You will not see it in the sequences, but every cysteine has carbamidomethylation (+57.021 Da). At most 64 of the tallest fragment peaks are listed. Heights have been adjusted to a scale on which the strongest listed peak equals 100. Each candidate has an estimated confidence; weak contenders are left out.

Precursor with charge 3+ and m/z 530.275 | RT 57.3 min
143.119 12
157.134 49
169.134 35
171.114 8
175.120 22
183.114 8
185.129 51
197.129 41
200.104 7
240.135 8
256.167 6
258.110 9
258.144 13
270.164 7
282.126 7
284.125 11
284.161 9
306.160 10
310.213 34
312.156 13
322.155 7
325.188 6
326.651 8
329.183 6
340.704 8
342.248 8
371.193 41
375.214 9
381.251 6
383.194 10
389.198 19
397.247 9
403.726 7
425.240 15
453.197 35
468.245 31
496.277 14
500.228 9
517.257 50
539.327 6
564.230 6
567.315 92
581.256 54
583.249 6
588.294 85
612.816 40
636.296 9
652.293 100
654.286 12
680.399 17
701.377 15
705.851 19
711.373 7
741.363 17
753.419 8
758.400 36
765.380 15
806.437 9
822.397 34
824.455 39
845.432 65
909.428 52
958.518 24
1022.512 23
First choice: LAADPVLSGLAQMM[Oxidation]R
How sure: 55%
Other possibilities: LAADPVLSGLAQM[Oxidation]MR [30%]
Too few site-determining ions to place the modification firmly.
From protein: Activin receptor type-1-like (ACVRL1, P37023) | Species: Homo sapiens | Neutral mass: 1587.803 Da
Labelled peaks for the leading candidate: 175.120 y1; 322.155 y2; 453.197 y3; 581.256 y4; 652.293 y5; 326.651 y5²⁺; 765.380 y6; 383.194 y6²⁺; 822.397 y7; 909.428 y8; 1022.512 y9; 185.129 b2; 256.167 b3; 371.193 b4; 468.245 b5; 567.315 b6; 680.399 b7; 824.455 b9; 389.198 y3-CH4SO; 517.257 y4-CH4SO; 564.230 y4-NH3; 588.294 y5-CH4SO; 701.377 y6-CH4SO; 758.400 y7-CH4SO; 845.432 y8-CH4SO; 958.518 y9-CH4SO; 806.437 b9-H2O; 157.134 a2; 143.119 internal GL-CO; 169.134 internal PV-CO; 171.114 internal GL; 197.129 internal PV; 200.104 internal AQ; 240.135 internal LSG-H2O; 258.110 internal AAD; 258.144 internal LSG; 284.125 internal ADP; 310.213 internal PVL; 312.156 internal DPV; 329.183 internal SGLA; 397.247 internal PVLS; 425.240 internal DPVL

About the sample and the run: The sample under study is from Homo sapiens. The peptides come from proteins digested with trypsin. Fragmented using HCD.